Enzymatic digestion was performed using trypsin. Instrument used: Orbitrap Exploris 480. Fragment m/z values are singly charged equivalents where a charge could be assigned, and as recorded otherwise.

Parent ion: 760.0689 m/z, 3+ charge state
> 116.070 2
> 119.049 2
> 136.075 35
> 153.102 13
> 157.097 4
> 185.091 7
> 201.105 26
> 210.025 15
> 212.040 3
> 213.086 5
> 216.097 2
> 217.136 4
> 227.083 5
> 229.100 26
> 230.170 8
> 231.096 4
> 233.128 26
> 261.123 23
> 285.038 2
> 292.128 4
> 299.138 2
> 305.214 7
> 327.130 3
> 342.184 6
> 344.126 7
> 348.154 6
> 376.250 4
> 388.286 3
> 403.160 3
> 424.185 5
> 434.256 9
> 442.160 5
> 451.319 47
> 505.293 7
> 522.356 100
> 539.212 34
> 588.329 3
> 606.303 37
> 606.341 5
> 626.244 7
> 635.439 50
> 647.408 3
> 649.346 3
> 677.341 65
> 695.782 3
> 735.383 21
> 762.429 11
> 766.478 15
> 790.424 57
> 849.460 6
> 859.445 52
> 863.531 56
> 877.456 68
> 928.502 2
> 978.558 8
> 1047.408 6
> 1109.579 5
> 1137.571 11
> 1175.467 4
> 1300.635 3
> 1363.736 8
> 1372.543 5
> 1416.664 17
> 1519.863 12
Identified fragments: 451.32: y1+ | 522.36: y2+ | 635.44: y3+ | 766.48: y4+ | 863.53: y5+ | 978.56: y6+ | 434.26: b1+ | 606.30: b3+ | 677.34: b4+ | 790.42: b5+ | 877.46: b6+ | 1137.57: b8+ | 1300.64: b9+ | 859.45: b6-H2O+ | 649.35: a4+ | 762.43: a5+ | 849.46: a6+ | 1109.58: a8+ | 157.10: int SP-CO | 185.09: int SP | 201.11: int PM-CO | 213.09: int DP | 229.10: int PM | 233.13: int PY-CO | 261.12: int PY | 342.18: int PMI | 344.13: int DPM | 348.15: int SPY | 424.19: int PYY | 442.16: int YYD | 539.21: int PYYD | 136.08: immonium Y | 305.21: whole tag
Proposed peptide: [+304.2071]-EGDAISPYYDPMIAK[+304.2071]
Estimated probability: 99%
Precursor error: +0.0 ppm
Intensity explained: 82%
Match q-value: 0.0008
Neutral mass: 2277.185 Da